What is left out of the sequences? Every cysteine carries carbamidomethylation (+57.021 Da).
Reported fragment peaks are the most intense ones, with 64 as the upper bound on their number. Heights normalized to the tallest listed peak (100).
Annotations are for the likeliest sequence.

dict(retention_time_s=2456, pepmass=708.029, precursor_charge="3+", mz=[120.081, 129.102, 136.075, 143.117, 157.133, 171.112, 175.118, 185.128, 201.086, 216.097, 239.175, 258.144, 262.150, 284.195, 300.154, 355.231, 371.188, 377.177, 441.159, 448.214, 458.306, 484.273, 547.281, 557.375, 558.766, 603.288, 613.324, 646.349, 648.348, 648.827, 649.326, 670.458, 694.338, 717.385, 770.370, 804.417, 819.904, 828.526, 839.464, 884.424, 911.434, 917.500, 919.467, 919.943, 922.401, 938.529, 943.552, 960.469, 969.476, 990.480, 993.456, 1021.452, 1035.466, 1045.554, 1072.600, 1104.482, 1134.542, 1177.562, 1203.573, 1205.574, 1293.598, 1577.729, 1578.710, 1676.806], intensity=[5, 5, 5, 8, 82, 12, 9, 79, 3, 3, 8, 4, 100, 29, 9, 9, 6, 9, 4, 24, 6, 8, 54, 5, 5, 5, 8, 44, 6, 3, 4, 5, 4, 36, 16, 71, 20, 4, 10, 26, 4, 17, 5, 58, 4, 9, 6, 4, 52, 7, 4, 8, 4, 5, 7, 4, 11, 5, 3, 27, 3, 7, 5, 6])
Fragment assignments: y1 175.118; y2 262.150; y3 377.177; y4 448.214; y5 547.281; y6 646.349; y7 717.385; y8 804.417; y9 917.500; y11 1045.554; y16 2+ 770.370; y17 2+ 819.904; y18 2+ 884.424; y19 2+ 919.943; y20 2+ 969.476; b2 185.128; b3 284.195; b4 355.231; b5 484.273; b10 990.480; b12 1134.542; b13 1205.574; y4-NH3 2+ 216.097; y19-NH3 2+ 911.434; y20-H2O 2+ 960.469; a2 157.133; int. VA-CO 143.117; int. VA 171.112; int. AE 201.086; int. SAV 258.144; int. VAE 300.154
Putative IDs:
1. AIVAEVNEAASGALSAVVADSR, carrying a sodium ion in place of a proton (+21.982 Da) at an undetermined site 90%
Source protein: Large ribosomal subunit protein uL10 (rplJ, Q9KV32); Organism: Vibrio cholerae; Neutral mass: 2121.065 Da

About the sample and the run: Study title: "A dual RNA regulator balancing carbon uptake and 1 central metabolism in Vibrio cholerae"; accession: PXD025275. The sample was prepared from Vibrio cholerae O1 biovar El Tor str. N16961. Sample details: material: cell lysate immunoprecipitate; genotype: wild type with empty vector control; treatment: anti-FLAG pull-down; medium: LB; time: mid-log phase. The proteins underwent trypsin digestion. For these measurements the instrument was Q Exactive Plus and fragmentation was done by HCD.